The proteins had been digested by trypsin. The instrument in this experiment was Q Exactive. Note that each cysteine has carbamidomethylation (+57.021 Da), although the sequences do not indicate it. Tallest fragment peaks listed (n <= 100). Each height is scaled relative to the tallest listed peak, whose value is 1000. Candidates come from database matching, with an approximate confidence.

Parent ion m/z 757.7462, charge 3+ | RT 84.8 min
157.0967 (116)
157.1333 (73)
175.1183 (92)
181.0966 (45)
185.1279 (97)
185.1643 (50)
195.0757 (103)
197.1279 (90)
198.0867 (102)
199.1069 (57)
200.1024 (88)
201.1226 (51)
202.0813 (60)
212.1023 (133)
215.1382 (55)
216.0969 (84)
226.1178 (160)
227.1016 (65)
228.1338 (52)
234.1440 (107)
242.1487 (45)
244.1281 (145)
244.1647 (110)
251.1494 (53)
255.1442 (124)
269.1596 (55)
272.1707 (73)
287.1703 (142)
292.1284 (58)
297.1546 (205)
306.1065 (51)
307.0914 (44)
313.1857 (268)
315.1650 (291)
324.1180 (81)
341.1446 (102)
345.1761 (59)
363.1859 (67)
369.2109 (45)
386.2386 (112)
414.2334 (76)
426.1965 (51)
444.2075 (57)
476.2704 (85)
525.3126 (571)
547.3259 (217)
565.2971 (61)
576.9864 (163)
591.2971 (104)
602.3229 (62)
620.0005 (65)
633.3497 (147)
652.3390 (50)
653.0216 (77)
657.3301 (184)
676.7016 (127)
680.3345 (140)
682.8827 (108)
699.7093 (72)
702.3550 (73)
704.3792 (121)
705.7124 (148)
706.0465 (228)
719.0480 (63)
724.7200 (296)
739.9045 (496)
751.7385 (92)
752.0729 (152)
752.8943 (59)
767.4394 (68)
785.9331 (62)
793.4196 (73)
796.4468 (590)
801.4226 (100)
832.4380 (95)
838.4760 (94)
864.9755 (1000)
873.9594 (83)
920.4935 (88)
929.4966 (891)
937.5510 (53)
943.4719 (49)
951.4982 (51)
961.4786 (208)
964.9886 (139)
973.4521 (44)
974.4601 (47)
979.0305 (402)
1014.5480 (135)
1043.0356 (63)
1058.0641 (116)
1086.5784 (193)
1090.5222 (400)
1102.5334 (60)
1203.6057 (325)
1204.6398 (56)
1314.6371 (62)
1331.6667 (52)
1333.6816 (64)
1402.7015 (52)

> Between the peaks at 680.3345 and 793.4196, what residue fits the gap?
The spacing comes out at 113.0851. That corresponds to leucine or isoleucine (L/I), residue mass 113.0841.

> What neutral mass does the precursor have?
(m/z − 1.00728) × 3 = 2270.217 Da.

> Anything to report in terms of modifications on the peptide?
None.

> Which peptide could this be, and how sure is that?
VGSAVEHLNVGDRVAIEPGVPR
Assignment confidence: confident

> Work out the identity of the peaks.
b2	157.0967
y1	175.1183
int VP	197.1279
int GSA-H2O	198.0867
int EP-CO	199.1069
int GSA	216.0969
b3-H2O	226.1178
int EP	227.1016
int LN	228.1338
b3	244.1281
int HL	251.1494
y2-NH3	255.1442
y2	272.1707
a4	287.1703
b4-H2O	297.1546
b4	315.1650
a5	386.2386
b5	414.2334
y5	525.3126
y10++	547.3259
y12++	633.3497
a7	652.3390
y19+++	676.7016
b7	680.3345
y13++	682.8827
y20+++	705.7124
y20+++ iso1	706.0465
y21+++	724.7200
y14++	739.9045
precursor-H2O+++	751.7385
precursor-NH3+++	752.0729
b15++	752.8943
y7	767.4394
b8	793.4196
y15++	796.4468
y8	838.4760
y16++	864.9755
b17++	873.9594
y17-H2O++	920.4935
y17++	929.4966
y9	937.5510
y18++	979.0305
y19++	1014.5480
y20++	1058.0641
y21++	1086.5784
Apparently also in the isolation window: IAQLEEQLDIESK (2+, m/z 758.40): b2 185.1279, y2 234.1440, b3 313.1857, y3 363.1859, y4 476.2704, y5 591.2971, y6 704.3792, y7 832.4380, y8 961.4786, y9 1090.5222, y10 1203.6057, y11 1331.6667, y12 1402.7015